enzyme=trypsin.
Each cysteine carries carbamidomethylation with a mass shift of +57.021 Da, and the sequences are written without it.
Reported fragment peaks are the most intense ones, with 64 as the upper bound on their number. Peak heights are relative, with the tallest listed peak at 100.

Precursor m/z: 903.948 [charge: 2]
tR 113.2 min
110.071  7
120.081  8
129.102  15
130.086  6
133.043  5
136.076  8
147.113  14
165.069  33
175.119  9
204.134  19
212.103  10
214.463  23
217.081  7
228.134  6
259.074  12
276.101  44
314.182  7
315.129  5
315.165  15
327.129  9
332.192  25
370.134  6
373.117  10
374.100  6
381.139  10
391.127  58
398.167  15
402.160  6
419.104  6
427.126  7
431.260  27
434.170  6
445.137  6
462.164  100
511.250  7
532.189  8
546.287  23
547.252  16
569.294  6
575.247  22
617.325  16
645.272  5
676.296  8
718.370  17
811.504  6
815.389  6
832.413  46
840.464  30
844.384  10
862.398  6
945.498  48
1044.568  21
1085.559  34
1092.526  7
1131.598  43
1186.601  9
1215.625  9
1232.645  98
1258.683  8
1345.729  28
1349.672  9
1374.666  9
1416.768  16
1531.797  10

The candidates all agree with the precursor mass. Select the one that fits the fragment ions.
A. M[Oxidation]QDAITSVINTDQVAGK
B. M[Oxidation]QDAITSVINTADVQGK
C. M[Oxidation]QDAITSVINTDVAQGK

M[Oxidation]QDAITSVINTADVQGK, choice B. Looking at matched b and y ions, we get 18 for A, 21 for B and 19 for C.

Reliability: 99%
Ion assignments: 462.164 [b4]; 1232.645 [y12]; 391.127 [b3]; 945.498 [y9]; 832.413 [y8]; 276.101 [b2]; 1131.598 [y11]; 1345.729 [y13]; 431.260 [y4]; 332.192 [y3]; 546.287 [y5]; 575.247 [b5]; 1044.568 [y10]; 204.134 [y2]; 718.370 [y7]; 1416.768 [y14]; 547.252 [a5]; 617.325 [y6]; 129.102 [y1-H2O]; 315.165 [y3-NH3]; 398.167 [b4-CH4SO]; 147.113 [y1]; 259.074 [b2-NH3]; 373.117 [b3-H2O]; 212.103 [b2-CH4SO]; 844.384 [b8-H2O]; 1531.797 [y15]; 327.129 [b3-CH4SO]; 1215.625 [y12-NH3]; 676.296 [b6]; 511.250 [b5-CH4SO]; 314.182 [y3-H2O]; 434.170 [a4]; 445.137 [b4-NH3]; 862.398 [b8]; 228.134 [internal-IN]; 402.160 [internal-NTAD]; 130.086 [y1-NH3]; 374.100 [b3-NH3]; 815.389 [y8-NH3]; 315.129 [internal-QDA]